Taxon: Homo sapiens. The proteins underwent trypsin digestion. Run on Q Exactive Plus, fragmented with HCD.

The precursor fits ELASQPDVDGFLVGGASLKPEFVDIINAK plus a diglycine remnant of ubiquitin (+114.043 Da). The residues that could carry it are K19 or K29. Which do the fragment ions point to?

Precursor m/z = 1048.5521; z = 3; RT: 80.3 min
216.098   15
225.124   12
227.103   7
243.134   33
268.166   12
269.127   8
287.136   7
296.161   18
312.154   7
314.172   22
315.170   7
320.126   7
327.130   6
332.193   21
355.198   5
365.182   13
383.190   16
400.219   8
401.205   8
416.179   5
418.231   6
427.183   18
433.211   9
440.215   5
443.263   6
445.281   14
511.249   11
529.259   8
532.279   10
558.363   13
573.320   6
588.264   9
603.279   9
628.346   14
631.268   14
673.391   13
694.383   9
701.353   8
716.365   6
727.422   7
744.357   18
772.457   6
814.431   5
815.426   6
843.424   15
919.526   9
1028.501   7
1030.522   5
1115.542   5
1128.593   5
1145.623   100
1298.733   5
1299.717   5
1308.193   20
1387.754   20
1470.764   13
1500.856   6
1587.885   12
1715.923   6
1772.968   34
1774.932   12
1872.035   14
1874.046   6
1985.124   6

The location is K19: ELASQPDVDGFLVGGASLK(gg)PEFVDIINAK. Supporting ion data: y4 at 445.281, y6 at 673.391 and y10 at 1145.623. Fit: K19, not K29.

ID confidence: high
Fragment annotation: y3 (332.19), y4 (445.28), y5 (558.36), y6 (673.39), y7 (772.46), y8 (919.53), y10 (1145.62), y10 2+ (573.32), y11 (1387.75), y11 2+ (694.38), y12 (1500.86), y13 (1587.89), y15 (1715.92), y16 (1772.97), y17 (1872.04), y18 (1985.12), y24 2+ (1308.19), b2 (243.13), b3 (314.17), b4 (401.21), b5 (529.26), y3-NH3 (315.17), y10-NH3 (1128.59), b2-H2O (225.12), b3-H2O (296.16), b4-H2O (383.19), b5-H2O (511.25), internal SQ (216.10), internal PE (227.10), internal ASQ-H2O (269.13), internal ASQ (287.14), internal PDV (312.15), internal DGF (320.13), internal LASQ (400.22), internal PDVD (427.18), internal DGFL (433.21), internal QPDV (440.22), internal SLK(gg) (443.26), internal PEFVD (588.26), internal PEFVDI (701.35)